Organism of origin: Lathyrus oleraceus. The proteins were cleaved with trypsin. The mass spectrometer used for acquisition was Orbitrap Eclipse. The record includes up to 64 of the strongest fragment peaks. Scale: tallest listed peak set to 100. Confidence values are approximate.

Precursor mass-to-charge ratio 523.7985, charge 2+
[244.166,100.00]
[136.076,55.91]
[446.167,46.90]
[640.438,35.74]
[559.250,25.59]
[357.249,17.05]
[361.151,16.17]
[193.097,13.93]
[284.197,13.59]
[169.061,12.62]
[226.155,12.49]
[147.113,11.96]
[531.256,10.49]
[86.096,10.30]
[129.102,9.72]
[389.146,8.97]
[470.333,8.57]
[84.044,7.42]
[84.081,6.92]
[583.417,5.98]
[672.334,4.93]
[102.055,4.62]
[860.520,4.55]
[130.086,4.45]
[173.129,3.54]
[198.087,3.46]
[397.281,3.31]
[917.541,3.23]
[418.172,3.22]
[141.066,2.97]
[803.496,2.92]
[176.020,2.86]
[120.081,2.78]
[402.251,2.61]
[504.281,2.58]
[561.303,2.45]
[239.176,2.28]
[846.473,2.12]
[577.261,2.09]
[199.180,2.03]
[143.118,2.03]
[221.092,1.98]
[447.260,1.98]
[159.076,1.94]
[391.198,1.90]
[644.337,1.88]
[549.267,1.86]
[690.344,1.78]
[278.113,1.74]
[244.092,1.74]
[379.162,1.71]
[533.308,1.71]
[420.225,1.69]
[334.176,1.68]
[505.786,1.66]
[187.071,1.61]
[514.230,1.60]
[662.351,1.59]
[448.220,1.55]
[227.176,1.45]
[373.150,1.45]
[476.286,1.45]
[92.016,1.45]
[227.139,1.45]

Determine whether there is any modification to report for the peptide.
None.

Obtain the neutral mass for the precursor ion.
Taking the proton mass 1.00728 off the m/z and then multiplying by 2 gives 1045.582 Da.

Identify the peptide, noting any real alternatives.
EGGYGLIIPK, almost certain, 99%

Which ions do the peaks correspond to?
ion	m/z
y(2)	244.17
imm Y	136.08
b(5)-H2O	446.17
y(6)	640.44
b(6)-H2O	559.25
y(3)	357.25
int. GY-CO	193.10
int. GLI	284.20
b(2)-H2O	169.06
y(2)-H2O	226.16
y(1)	147.11
imm L/I	86.10
y(1)-H2O	129.10
b(4)-H2O	389.15
y(4)	470.33
imm E-H2O	84.04
imm K-NH3	84.08
y(5)	583.42
b(7)-H2O	672.33
a(1)	102.06
y(8)	860.52
y(1)-NH3	130.09
int. GLII	397.28
y(9)	917.54
y(7)	803.50
y(7)^2	402.25
b(6)	577.26
int. LI-CO	199.18
int. GY	221.09
int. YGLI	447.26
a(2)	159.08
int. GYGL	391.20
a(6)	549.27
b(7)	690.34
int. GGY	278.11
b(3)	244.09
int. YGL	334.18
b(2)	187.07
a(7)	662.35
int. LI	227.18
y(2)-NH3	227.14

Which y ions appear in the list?
y1, y2, y3, y4, y5, y6, y7, y8 and y9.

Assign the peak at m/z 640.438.
You are looking at y(6) at m/z 640.438, which corresponds to the last 6 residues (GLIIPK), charge 1+.

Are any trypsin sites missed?
Zero missed sites.